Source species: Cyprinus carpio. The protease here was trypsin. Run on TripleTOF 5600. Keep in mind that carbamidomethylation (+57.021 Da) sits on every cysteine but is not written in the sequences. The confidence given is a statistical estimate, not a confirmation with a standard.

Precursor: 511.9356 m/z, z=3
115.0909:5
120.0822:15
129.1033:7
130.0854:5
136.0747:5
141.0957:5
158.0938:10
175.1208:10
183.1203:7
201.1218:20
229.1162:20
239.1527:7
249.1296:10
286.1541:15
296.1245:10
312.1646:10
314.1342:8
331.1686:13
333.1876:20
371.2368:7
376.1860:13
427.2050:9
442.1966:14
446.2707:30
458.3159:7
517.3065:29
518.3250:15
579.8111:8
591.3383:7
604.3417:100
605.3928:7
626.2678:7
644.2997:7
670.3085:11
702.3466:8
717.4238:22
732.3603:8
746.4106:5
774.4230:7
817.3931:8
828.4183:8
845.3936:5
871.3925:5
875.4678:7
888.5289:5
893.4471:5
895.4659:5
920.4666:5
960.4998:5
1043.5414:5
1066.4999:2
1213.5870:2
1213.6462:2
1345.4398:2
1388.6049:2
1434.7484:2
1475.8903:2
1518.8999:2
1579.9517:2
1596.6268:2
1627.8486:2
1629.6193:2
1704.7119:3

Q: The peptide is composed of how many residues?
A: Length: 14 residues.

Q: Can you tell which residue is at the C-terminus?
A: That is arginine (R).

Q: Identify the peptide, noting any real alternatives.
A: VEFPTDQLSALTGR
Confidence: very strong, 99%

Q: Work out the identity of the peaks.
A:
120.0822 imm(F)
158.0938 y1-NH3
175.1208 y1
201.1218 a2
229.1162 b2
296.1245 int PTD-H2O
314.1342 int PTD
333.1876 y3
376.1860 b3
446.2707 y4
517.3065 y5
579.8111 y11²⁺
604.3417 y6
717.4238 y7
960.4998 y9
1043.5414 y10-H2O
1434.7484 y13

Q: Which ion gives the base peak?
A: The peak at m/z 604.3417 comes from y6, that is, the last 6 residues (SALTGR), charge 1+.

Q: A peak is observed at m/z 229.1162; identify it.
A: m/z 229.1162, ion b2, the first 2 residues (VE), charge 1+.

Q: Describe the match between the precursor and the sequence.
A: The error is +1.0 ppm relative to the theoretical m/z of 511.9351.